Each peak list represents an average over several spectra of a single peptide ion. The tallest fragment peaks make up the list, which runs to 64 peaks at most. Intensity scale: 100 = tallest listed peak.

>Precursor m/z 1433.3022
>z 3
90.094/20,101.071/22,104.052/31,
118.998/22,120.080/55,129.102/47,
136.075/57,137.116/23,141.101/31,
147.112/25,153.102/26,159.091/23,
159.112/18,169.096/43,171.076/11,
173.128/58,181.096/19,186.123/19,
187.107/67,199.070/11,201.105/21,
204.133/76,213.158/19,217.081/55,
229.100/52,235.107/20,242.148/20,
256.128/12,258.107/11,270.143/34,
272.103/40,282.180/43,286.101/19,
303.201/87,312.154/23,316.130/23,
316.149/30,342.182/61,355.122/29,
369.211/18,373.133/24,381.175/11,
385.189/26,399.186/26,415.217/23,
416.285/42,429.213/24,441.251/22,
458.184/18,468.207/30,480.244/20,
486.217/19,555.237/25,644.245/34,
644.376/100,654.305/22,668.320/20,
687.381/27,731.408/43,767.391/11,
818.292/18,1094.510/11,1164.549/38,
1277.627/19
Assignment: VSIDTSSLQYENDDLMRPDFN(deam)N(deam)DDYAIACC(cam)VSPMIVGK
Confidence in the match: doubtful, 30%
Close rivals: VSIDTSSLQYEN(deam)DDLMRPDFN(deam)NDDYAIACC(cam)VSPMIVGK (doubtful, 30%); VSIDTSSLQYEN(deam)DDLMRPDFNN(deam)DDYAIACC(cam)VSPMIVGK (doubtful, 30%)
Protein's organism: Escherichia coli
Identified fragments (top candidate): 101.071 is imm Q; 104.052 is imm M; 120.080 is imm F; 129.102 is y(1)-H2O+; 136.075 is imm Y; 147.112 is y(1)+; 159.112 is a(2)+; 169.096 is b(2)-H2O+; 186.123 is y(2)-H2O+; 187.107 is b(2)+; 204.133 is y(2)+; 282.180 is b(3)-H2O+; 303.201 is y(3)+; 316.130 is int SPM; 316.149 is int SID; 342.182 is int PMI; 415.217 is b(4)+; 416.285 is y(4)+; 429.213 is int SPMI; 441.251 is int PMIV; 458.184 is int NDDL; 644.376 is y(6)+; 731.408 is y(7)+; 1164.549 is y(11)+; 1277.627 is y(12)+

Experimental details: Material from Escherichia coli was analysed. Fragment ions were generated by HCD.